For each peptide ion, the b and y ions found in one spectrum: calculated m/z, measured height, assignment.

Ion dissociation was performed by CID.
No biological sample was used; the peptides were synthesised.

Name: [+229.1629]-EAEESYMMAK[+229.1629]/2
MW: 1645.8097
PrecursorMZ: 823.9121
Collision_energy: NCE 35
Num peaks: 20
359.213 350 b1
376.276 689 y1
430.250 230 b2
436.732 10 y5^2
447.313 390 y2
544.770 30 y7^2
559.292 500 b3
578.353 480 y3
688.335 809 b4
709.394 679 y4
775.367 519 b5
872.457 440 y5
938.430 470 b6
959.489 999 y6
1069.471 769 b7
1088.532 659 y7
1200.511 609 b8
1217.574 390 y8
1271.549 609 b9
1288.611 669 y9

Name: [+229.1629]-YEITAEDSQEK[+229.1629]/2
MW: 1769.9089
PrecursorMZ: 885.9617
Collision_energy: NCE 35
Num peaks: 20
376.276 210 y1
393.234 160 b1
505.318 110 y2
522.276 559 b2
633.377 60 y3
635.360 310 b3
720.409 999 y4
736.408 240 b4
807.445 250 b5
835.436 260 y5
936.488 210 b6
964.478 200 y6
1035.516 270 y7
1051.515 879 b7
1136.563 460 y8
1138.547 50 b8
1249.647 290 y9
1266.605 60 b9
1378.690 180 y10
1395.648 180 b10

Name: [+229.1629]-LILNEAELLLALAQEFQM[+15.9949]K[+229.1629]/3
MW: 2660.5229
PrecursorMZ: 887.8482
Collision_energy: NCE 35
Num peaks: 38
326.189 45 y3^2
343.254 102 b1
376.276 659 y1
399.723 23 y4^2
456.338 57 b2
464.244 11 y5^2
523.311 318 y2
528.273 91 y6^2
569.422 91 b3
620.334 272 y8^2
651.370 443 y3
655.852 193 y9^2
683.465 329 b4
712.394 999 y10^2
798.438 681 y4
812.508 170 b5
825.479 114 y12^2
925.518 57 y14^2
927.481 375 y5
990.040 57 y15^2
1012.588 136 b7
1047.061 34 y16^2
1055.539 386 y6
1103.603 45 y17^2
1125.672 136 b8
1126.576 329 y7
1160.145 45 y18^2
1238.756 102 b9
1239.661 148 y8
1310.698 68 y9
1351.840 114 b10
1422.877 125 b11
1423.782 91 y10
1535.961 91 b12
1536.866 68 y11
1606.998 68 b13
1735.057 11 b14
1864.099 11 b15

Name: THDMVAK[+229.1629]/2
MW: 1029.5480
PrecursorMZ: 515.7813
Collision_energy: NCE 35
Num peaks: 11
239.114 460 b2
354.141 240 b3
376.276 270 y1
447.313 999 y2
465.257 180 y6^2
485.181 509 b4
546.381 390 y3
584.250 589 b5
655.287 180 b6
677.422 310 y4
792.449 819 y5

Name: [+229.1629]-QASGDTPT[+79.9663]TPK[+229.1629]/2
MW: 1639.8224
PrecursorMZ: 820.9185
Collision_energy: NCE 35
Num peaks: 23
358.229 50 b1
376.276 250 y1
426.725 10 y5^2
429.266 30 b2
473.328 280 y2
516.298 20 b3
534.762 20 y7^2
563.273 40 y8^2
573.319 30 b4
574.376 230 y3
606.789 210 y9^2
642.308 50 y10^2
688.346 450 b5
755.390 270 y4
789.394 999 b6
852.443 40 y5
886.447 50 b7
953.491 110 y6
1068.518 50 y7
1125.539 10 y8
1168.508 10 b9
1265.561 20 b10
1283.608 30 y10

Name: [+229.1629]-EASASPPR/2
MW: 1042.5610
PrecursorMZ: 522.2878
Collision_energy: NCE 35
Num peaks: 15
175.119 170 y1
264.150 20 y5^2
272.172 130 y2
343.185 30 y7^2
359.213 430 b1
369.224 310 y3
430.250 170 b2
456.257 90 y4
517.282 210 b3
588.319 340 b4
614.326 130 y6
675.351 999 b5
685.363 509 y7
772.404 50 b6
869.457 150 b7

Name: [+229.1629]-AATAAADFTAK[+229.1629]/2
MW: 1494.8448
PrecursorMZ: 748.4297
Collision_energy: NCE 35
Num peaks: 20
301.207 160 b1
372.244 200 b2
376.276 260 y1
447.313 200 y2
473.292 260 b3
544.329 310 b4
548.361 170 y3
615.366 350 b5
686.403 260 b6
695.429 999 y4
801.430 919 b7
810.456 260 y5
881.493 300 y6
948.499 150 b8
952.530 350 y7
1023.567 290 y8
1049.547 130 b9
1120.584 90 b10
1124.615 260 y9
1195.652 230 y10

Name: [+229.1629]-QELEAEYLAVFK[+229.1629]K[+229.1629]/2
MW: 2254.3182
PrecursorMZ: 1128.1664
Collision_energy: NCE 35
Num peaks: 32
358.229 90 b1
376.276 140 y1
487.271 280 b2
582.399 10 y6^2
600.355 200 b3
663.931 70 y7^2
728.452 50 y8^2
729.398 529 b4
733.534 290 y2
763.971 100 y9^2
800.435 519 b5
828.492 20 y10^2
880.602 829 y3
885.034 90 y11^2
929.478 729 b6
940.532 240 b12^2
949.556 130 y12^2
979.670 500 y4
1050.708 999 y5
1092.541 539 b7
1163.792 350 y6
1205.625 500 b8
1276.662 539 b9
1326.855 500 y7
1375.731 350 b10
1455.898 290 y8
1522.799 100 b11
1526.935 440 y9
1655.977 190 y10
1769.061 130 y11
1880.057 130 b12
1898.104 120 y12

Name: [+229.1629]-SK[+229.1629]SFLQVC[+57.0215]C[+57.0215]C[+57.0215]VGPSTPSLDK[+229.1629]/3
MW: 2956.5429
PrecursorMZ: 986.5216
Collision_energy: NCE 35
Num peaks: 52
376.276 216 y1
394.739 11 y5^2
445.263 34 y6^2
454.784 23 b4^2
488.779 11 y7^2
491.303 91 y2
511.326 34 b5^2
537.306 79 y8^2
565.816 102 y9^2
575.355 193 b6^2
604.387 45 y3
624.889 102 b7^2
674.460 11 b2
691.419 79 y4
695.366 11 y11^2
704.905 45 b8^2
761.492 34 b3
775.381 79 y12^2
784.920 34 b9^2
788.472 704 y5
855.397 34 y13^2
864.935 375 b10^2
889.519 148 y6
904.931 57 y14^2
908.561 68 b4
914.470 999 b11^2
942.980 488 b12^2
968.960 295 y15^2
976.551 79 y7
991.507 11 b13^2
1021.645 91 b5
1035.023 159 b14^2
1073.604 409 y8
1085.547 386 b15^2
1099.036 23 y17^2
1130.625 715 y9
1142.552 45 y18^2
1149.703 91 b6
1177.589 34 b17^2
1229.694 102 y10
1234.131 23 b18^2
1248.772 114 b7
1291.645 261 b19^2
1321.181 23 y19^2
1389.724 45 y11
1408.802 45 b8
1549.755 34 y12
1568.833 11 b9
1709.786 45 y13
1728.864 23 b10
1827.932 102 b11
1884.953 57 b12

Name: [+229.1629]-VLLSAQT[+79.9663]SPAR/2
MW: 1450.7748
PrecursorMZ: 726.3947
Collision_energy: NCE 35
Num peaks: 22
246.156 10 y2
329.239 150 b1
343.209 250 y3
370.160 20 y6^2
405.679 10 y7^2
430.241 999 y4
442.323 150 b2
505.737 30 y9^2
555.407 230 b3
562.279 10 y10^2
611.255 70 y5
642.439 130 b4
713.476 70 b5
810.351 70 y7
841.534 100 b6
897.383 130 y8
1010.467 100 y9
1022.548 70 b7
1109.581 40 b8
1123.551 210 y10
1206.633 50 b9
1277.670 70 b10

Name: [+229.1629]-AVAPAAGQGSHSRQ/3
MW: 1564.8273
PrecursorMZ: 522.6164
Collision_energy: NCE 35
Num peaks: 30
264.138 91 y4^2
301.207 54 b1
303.178 91 y2
307.654 36 y5^2
336.165 182 y6^2
390.210 291 y3
400.276 164 b2
428.705 218 y8^2
464.223 218 y9^2
471.313 872 b3
499.742 418 y10^2
527.268 73 y4
548.268 145 y11^2
568.366 91 b4
583.787 54 y12^2
588.820 200 b11^2
614.300 345 y5
632.336 109 b12^2
633.321 218 y13^2
639.403 799 b5
671.322 599 y6
710.440 999 b6
767.461 200 b7
799.381 127 y7
856.402 145 y8
895.520 91 b8
927.439 54 y9
952.541 18 b9
1039.573 54 b10
1095.529 18 y11

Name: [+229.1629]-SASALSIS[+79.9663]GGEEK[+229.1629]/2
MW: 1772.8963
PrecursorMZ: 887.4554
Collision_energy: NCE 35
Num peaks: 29
317.202 61 b1
376.276 999 y1
388.239 61 b2
475.271 183 b3
505.318 219 y2
514.747 73 y7^2
546.308 317 b4
558.263 24 y8^2
634.361 49 y3
650.323 49 y10^2
659.393 475 b5
691.382 171 y4
693.839 49 y11^2
729.358 134 y12^2
746.425 256 b6
748.404 829 y5
859.509 853 b7
915.402 146 y6
1026.507 402 b8
1028.486 37 y7
1083.528 24 b9
1115.518 158 y8
1140.550 37 b10
1228.602 85 y9
1269.593 85 b11
1299.640 73 y10
1386.672 61 y11
1398.635 207 b12
1457.709 49 y12